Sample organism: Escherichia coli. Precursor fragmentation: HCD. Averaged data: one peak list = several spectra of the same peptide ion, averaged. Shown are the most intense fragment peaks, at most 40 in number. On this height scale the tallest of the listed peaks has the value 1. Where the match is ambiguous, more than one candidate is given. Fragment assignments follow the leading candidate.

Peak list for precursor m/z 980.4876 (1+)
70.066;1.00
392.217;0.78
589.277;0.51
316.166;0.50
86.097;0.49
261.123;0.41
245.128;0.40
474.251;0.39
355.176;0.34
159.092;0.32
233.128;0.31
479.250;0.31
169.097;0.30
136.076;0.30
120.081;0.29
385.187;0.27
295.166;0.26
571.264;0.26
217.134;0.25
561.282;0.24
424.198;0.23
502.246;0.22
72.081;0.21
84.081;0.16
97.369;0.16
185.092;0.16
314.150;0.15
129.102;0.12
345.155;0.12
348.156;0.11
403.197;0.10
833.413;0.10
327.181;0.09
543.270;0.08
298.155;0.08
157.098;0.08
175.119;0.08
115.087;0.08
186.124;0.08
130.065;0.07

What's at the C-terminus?
Leucine or isoleucine [L/I].

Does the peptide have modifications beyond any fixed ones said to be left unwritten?
None to report.

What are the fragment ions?
70.066: imm. P; 86.097: imm. L/I; 120.081: imm. F; 136.076: imm. Y; 157.098: SP-CO internal; 159.092: imm. W; 169.097: PA internal; 185.092: SP internal; 217.134: a(2); 233.128: PY-CO internal; 245.128: b(2); 261.123: PY internal; 295.166: y(2); 316.166: b(3); 345.155: AWS internal; 348.156: SPY internal; 355.176: PAW internal; 392.217: y(3); 474.251: a(4); 479.250: y(4); 502.246: b(4); 561.282: a(5); 571.264: b(5)-H2O; 589.277: b(5); 833.413: y(7)

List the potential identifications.
1. FPAWSPYL [99%]